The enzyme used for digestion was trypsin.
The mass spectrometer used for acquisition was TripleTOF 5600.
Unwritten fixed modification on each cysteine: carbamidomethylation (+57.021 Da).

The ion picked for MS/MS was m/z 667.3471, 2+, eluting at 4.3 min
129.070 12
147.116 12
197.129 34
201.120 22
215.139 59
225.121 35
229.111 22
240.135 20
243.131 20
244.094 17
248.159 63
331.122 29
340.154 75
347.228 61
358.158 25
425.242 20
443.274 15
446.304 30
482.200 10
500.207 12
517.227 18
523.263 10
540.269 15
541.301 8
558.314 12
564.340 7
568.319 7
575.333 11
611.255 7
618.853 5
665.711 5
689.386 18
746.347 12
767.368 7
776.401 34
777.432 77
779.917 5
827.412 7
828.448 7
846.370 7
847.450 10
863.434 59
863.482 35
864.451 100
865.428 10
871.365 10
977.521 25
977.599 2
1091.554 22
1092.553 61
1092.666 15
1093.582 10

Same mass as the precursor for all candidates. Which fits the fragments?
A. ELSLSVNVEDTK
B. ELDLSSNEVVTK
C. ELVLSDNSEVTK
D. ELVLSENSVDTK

B, namely ELDLSSNEVVTK.

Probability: 99%
Assignments:
248.159	y2 +TK
347.228	y3 +V
446.304	y4 +V
575.333	y5 +E
689.386	y6 +N
776.401	y7 +S
863.434	y8 +S
1091.554	y10 +DL
243.131	b2 +EL
358.158	b3 +D
558.314	y5-NH3
225.121	b2-H2O
340.154	b3-H2O
540.269	b5-H2O
871.365	b8-NH3
215.139	a2
331.122	int. SNE